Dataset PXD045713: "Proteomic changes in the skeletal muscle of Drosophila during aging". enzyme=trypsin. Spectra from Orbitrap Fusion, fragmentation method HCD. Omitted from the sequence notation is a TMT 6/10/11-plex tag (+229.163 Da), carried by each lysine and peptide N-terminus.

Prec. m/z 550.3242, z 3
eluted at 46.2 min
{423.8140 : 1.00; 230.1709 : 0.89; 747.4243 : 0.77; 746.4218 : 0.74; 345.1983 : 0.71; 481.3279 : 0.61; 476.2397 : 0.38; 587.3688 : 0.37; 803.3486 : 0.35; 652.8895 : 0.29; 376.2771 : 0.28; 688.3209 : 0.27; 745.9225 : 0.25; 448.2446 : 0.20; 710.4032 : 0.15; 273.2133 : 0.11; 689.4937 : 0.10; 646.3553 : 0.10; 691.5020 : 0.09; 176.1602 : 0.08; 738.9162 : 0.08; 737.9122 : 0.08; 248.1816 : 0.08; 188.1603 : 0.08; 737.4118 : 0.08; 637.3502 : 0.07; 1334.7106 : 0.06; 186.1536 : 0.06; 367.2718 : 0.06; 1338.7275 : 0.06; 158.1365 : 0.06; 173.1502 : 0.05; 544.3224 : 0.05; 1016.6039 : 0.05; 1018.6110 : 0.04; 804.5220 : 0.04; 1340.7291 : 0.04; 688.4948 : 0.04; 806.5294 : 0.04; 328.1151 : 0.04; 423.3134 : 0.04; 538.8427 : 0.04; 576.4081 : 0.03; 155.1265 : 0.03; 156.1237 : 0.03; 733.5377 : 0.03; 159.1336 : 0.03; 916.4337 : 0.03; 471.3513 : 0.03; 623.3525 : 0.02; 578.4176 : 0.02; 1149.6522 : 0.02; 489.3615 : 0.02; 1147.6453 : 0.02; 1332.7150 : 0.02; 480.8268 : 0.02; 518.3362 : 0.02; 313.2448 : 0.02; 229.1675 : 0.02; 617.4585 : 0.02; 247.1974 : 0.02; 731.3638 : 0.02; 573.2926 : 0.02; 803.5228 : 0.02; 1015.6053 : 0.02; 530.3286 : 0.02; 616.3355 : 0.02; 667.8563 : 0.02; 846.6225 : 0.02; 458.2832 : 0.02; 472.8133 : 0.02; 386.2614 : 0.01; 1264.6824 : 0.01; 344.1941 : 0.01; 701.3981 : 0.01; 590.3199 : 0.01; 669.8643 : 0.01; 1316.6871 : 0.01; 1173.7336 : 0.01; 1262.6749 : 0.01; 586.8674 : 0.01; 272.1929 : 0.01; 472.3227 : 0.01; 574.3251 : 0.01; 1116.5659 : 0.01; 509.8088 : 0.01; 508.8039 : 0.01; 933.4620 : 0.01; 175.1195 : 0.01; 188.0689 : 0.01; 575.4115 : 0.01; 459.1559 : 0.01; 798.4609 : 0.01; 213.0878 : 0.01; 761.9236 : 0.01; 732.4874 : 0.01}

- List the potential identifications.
  DMPDDLKK 0.99

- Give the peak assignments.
  423.8140 = y3^2, 230.1709 = tag ion, 345.1983 = b1, 481.3279 = y4^2, 476.2397 = b2, 587.3688 = y6^2, 803.3486 = b5, 652.8895 = y7^2, 376.2771 = y1, 688.3209 = b4, 448.2446 = a2, 637.3502 = b7^2, 367.2718 = y2^2, 544.3224 = p-18^3, 328.1151 = internal PDD, 538.8427 = y5^2, 733.5377 = y2, 916.4337 = b6, 471.3513 = internal LK, 573.2926 = b3, 530.3286 = y5-17^2, 846.6225 = y3, 472.8133 = y4-17^2, 1173.7336 = y6, 472.3227 = y4-18^2, 459.1559 = internal MPDD, 798.4609 = internal PDDLK, 213.0878 = internal PD

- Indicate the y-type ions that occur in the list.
  y1, y2, y3, y4, y5, y6 and y7.